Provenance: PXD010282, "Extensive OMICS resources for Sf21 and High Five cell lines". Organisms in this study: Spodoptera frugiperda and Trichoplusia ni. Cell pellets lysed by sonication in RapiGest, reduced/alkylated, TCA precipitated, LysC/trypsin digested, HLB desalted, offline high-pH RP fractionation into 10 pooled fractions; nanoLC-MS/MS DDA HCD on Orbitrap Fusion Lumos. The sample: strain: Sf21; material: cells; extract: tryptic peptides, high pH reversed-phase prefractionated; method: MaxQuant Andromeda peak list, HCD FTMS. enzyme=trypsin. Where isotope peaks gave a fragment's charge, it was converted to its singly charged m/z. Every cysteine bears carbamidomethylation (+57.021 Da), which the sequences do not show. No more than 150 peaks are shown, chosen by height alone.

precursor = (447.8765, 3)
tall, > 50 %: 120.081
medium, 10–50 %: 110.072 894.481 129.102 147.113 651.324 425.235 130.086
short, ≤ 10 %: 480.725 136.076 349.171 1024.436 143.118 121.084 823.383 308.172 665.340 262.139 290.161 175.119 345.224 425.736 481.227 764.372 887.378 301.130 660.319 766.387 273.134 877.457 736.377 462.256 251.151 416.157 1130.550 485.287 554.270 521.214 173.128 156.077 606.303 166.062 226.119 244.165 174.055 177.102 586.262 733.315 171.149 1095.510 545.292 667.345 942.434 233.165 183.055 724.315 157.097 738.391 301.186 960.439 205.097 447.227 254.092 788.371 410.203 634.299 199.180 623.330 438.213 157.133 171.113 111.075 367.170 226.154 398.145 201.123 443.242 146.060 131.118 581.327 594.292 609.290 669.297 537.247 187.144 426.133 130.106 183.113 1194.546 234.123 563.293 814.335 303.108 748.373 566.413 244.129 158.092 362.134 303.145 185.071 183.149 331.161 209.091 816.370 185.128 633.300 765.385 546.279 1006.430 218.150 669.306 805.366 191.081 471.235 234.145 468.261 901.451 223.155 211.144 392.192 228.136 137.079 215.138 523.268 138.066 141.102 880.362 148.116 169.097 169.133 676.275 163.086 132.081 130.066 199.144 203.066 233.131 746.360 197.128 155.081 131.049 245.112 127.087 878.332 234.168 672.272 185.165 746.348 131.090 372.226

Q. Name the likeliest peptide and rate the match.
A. FGIHYDM(+15.99)LSDK - very high

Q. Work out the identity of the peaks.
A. 110.07 [H immonium]; 111.08 [H immonium iso1]; 120.08 [F immonium]; 121.08 [F immonium iso1]; 129.10 [y1-H2O]; 130.09 [y1-NH3]; 130.11 [y1-H2O iso1]; 131.09 [y1-NH3 iso1]; 136.08 [Y immonium]; 137.08 [Y immonium iso1]; 143.12 [internal-GI-CO]; 147.11 [y1]; 148.12 [y1 iso1]; 171.11 [internal-GI]; 173.13 [internal-LS-CO]; 177.10 [a2]; 183.11 [internal-LS-H2O]; 201.12 [internal-LS]; 203.07 [internal-SD]; 205.10 [b2]; 223.16 [internal-IH-CO]; 244.13 [y2-H2O]; 245.11 [y2-NH3]; 251.15 [internal-IH]; 262.14 [y2]; 273.13 [internal-HY-CO]; 301.13 [internal-HY]; 308.17 [internal-GIH]; 331.16 [y3-H2O]; 349.17 [y3]; 367.17 [b6++]; 416.16 [internal-HYD]; 426.13 [internal-YDM(+15.99)]; 462.26 [y4]; 471.24 [internal-GIHY]; 545.29 [y5-CH4SO]; 609.29 [y5]; 660.32 [y6-CH4SO]; 724.32 [y6]; 816.37 [b7-CH4SO]; 823.38 [y7-CH4SO]; 880.36 [b7]; 887.38 [y7]; 960.44 [y8-CH4SO]; 1006.43 [y8-H2O]; 1024.44 [y8]; 1130.55 [y10-CH4SO]; 1194.55 [y10]

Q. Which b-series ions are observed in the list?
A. b2, b6 and b7.

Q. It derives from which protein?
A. type I protein arginine methyltransferase (LOC118273365, A0A9R0DAH3, Spodoptera frugiperda), residues 217 to 227; the same sequence is also encoded elsewhere (other genes: 2).

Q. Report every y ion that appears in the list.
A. y1, y2, y3, y4, y5, y6, y7, y8 and y10.

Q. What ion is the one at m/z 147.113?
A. m/z 147.113 is identified as y1, representing the last residue (K), charge 1+.